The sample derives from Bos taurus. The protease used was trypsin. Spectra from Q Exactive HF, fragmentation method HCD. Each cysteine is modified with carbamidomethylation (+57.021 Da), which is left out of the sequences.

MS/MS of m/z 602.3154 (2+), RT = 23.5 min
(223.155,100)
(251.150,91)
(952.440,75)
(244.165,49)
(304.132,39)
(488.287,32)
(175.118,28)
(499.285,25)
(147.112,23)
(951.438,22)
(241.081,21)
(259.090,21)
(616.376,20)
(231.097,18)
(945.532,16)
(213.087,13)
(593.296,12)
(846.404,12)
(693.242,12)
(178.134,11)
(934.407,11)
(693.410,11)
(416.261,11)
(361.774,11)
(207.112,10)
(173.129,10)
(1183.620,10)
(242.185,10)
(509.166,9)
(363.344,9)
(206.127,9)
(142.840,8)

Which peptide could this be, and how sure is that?
1. EEESIKPFPK, firm

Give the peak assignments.
147.112 y1+
244.165 y2+
488.287 y4+
616.376 y5+
945.532 y8+
259.090 b2+
241.081 b2-H2O+
231.097 a2+
593.296 precursor-H2O++

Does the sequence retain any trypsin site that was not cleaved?
None were missed.

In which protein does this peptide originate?
Versican core protein (VCAN, P81282), residues 2222 to 2231.

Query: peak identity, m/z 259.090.
m/z 259.090 is identified as b2+, representing the first 2 residues (EE), charge 1+.

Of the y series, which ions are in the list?
y1, y2, y4, y5 and y8.